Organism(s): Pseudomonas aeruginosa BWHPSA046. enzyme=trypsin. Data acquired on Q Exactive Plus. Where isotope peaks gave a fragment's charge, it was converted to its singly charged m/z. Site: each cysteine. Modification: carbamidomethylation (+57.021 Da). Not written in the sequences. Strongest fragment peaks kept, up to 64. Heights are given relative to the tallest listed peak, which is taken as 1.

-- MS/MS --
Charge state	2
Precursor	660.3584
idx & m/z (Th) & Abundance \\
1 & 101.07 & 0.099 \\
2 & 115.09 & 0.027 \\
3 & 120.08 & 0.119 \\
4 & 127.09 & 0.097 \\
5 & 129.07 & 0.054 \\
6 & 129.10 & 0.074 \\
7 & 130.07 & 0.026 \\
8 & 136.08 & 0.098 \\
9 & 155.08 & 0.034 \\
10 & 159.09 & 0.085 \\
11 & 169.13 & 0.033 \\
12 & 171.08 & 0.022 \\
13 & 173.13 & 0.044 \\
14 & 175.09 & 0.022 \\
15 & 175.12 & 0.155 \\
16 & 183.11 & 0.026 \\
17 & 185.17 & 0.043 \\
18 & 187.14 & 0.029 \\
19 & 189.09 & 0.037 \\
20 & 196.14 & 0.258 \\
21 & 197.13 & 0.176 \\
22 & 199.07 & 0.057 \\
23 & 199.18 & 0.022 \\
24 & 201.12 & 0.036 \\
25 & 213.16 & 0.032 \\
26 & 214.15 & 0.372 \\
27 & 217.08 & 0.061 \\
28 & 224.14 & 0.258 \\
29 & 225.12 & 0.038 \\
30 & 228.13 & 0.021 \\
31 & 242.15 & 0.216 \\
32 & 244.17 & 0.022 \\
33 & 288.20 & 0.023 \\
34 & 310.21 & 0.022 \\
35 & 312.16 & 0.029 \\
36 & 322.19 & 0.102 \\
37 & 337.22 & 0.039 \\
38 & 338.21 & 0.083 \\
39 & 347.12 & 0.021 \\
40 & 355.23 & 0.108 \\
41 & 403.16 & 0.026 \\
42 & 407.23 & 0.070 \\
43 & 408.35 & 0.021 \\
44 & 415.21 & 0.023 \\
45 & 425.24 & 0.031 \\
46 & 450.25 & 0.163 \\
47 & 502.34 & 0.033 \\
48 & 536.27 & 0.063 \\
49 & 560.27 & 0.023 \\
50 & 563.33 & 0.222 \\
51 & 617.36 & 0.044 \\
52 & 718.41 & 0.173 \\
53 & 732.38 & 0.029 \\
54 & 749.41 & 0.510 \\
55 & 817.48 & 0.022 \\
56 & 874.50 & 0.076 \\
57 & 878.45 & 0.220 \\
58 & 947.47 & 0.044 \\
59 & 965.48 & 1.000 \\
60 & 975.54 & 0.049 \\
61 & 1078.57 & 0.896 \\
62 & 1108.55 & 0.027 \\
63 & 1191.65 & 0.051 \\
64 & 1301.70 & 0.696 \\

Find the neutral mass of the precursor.
1318.702 Da [(m/z − 1.00728) × 2].

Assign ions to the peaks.
| m/z | ion |
|---|---|
| 175.12 | y1 +R |
| 322.19 | y2 +F |
| 450.25 | y3 +Q |
| 563.33 | y4 +L |
| 749.41 | y5 +W |
| 878.45 | y6 +E |
| 965.48 | y7 +S |
| 1078.57 | y8 +L |
| 1191.65 | y9 +L |
| 242.15 | b2 +QL |
| 355.23 | b3 +L |
| 732.38 | y5-NH3 |
| 947.47 | y7-H2O |
| 224.14 | b2-H2O |
| 225.12 | b2-NH3 |
| 337.22 | b3-H2O |
| 338.21 | b3-NH3 |
| 425.24 | b4-NH3 |
| 101.07 | a1 |
| 214.15 | a2 |
| 173.13 | internal-LS-CO |
| 183.11 | internal-LS-H2O |
| 189.09 | internal-SE-CO |
| 199.07 | internal-SE-H2O |
| 201.12 | internal-LS |
| 217.08 | internal-SE |
| 403.16 | internal-SEW |
| 120.08 | imm(F) |
| 159.09 | imm(W) |

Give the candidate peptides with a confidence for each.
QLLSEWLQFR 99%